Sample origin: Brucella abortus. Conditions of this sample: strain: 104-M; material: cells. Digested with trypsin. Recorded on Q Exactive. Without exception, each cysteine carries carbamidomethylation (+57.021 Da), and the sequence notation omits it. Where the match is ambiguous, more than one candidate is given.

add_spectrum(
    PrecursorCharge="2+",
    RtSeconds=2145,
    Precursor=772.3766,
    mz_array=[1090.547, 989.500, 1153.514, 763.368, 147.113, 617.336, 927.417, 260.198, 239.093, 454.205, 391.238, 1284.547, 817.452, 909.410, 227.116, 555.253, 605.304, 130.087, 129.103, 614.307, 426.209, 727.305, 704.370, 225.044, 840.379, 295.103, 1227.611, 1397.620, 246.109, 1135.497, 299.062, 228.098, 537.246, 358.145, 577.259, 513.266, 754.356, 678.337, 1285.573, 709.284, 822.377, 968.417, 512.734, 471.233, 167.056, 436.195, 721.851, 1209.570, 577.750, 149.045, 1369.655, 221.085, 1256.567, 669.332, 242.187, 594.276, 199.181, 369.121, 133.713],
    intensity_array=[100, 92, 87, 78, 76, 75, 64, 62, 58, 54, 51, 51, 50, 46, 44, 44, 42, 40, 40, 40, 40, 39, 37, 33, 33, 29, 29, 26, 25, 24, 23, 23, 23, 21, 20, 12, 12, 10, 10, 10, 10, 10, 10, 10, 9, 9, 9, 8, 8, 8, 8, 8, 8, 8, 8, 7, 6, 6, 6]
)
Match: TSGAHTGDISPEMLK, probability 0.99
Modifications: none | Cleavages seen: 13 of 14 | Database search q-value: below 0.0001 | From protein: Triosephosphate isomerase (tpiA, Q57D01) | Position in protein: 74-88 | Taxon: Brucella abortus | Order not fixed by the main ion series: G7-D8
Ion assignments: y10 = 1090.547, y9 = 989.500, b12 = 1153.514, prec-H2O++ = 763.368, y1 = 147.113, y5 = 617.336, b10 = 927.417, y2 = 260.198, b5 = 454.205, y3 = 391.238, b13 = 1284.547, y7 = 817.452, b10-H2O = 909.410, b6 = 555.253, y11-H2O++ = 605.304, y1-NH3 = 130.087, y1-H2O = 129.103, y11++ = 614.307, a5 = 426.209, b8 = 727.305, y6 = 704.370, b9 = 840.379, y11 = 1227.611, b3 = 246.109, b12-H2O = 1135.497, b3-H2O = 228.098, b6-H2O = 537.246, PEM internal = 358.145, b12++ = 577.259, y13++ = 678.337, b8-H2O = 709.284, b9-H2O = 822.377, b11++ = 512.734, b5-H2O = 436.195, y14++ = 721.851, a13 = 1256.567, y13-H2O++ = 669.332, y2-H2O = 242.187